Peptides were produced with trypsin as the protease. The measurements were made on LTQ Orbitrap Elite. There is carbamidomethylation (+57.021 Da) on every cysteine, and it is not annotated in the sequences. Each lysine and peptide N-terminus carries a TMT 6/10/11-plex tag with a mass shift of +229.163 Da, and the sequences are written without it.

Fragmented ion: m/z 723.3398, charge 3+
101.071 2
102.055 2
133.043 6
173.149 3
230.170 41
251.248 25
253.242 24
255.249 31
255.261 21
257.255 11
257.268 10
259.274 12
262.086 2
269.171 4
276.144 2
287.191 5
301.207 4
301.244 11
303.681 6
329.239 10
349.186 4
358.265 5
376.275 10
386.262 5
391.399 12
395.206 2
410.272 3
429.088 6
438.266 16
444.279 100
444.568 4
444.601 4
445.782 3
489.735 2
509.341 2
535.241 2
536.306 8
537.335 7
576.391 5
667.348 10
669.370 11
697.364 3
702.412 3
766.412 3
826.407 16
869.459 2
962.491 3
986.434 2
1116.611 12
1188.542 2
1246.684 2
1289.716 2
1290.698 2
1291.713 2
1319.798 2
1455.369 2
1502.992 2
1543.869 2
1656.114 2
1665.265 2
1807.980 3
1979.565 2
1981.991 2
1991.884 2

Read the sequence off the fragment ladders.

The precursor ion at m/z 723.3398 carries charge 3+, so its neutral mass is 2166.998 Da.

y ions in order from the C-terminus, measured from water plus a proton (19.018):
y1 376.275: +357.257 = K(+229.16)
y2 536.306: +160.031 = C(+57.02)
y3 667.348: +131.042 = M
y4 766.412: +99.064 = V
Remaining mass between the last y ion and MH+: 1401.59 = a stretch that the mass alone does not identify

From the N-terminus, the b series, with one proton (1.007) as its origin:
b1 301.207: +300.200 = A with the terminal +229.16
b2 438.266: +137.059 = H
b3 537.335: +99.069 = V
b4 697.364: +160.029 = C(+57.02)
b5 826.407: +129.043 = E
b6 986.434: +160.027 = C(+57.02)

From b 986.434, y 766.412 and the neutral mass: 416.17 = a stretch that the mass alone does not identify

So far the sequence reads AHVCEC{416.17}VMCK, with masses in place of the unread parts.

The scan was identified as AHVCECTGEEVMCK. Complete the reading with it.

416.17 = TGEE (calculated 416.154)
The whole peptide comes to 2166.994 Da, against 2166.998 measured.

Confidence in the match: 99%
Matched peaks: {"102.055": "immonium E", "133.043": "immonium C(cam)", "230.170": "whole tag", "269.171": "b3²⁺", "301.207": "b1", "349.186": "b4²⁺", "358.265": "y1-H2O", "376.275": "y1", "410.272": "a2", "438.266": "b2", "509.341": "a3", "535.241": "b7-H2O²⁺", "536.306": "y2", "537.335": "b3", "667.348": "y3", "669.370": "a4", "697.364": "b4", "766.412": "y4", "826.407": "b5", "986.434": "b6"}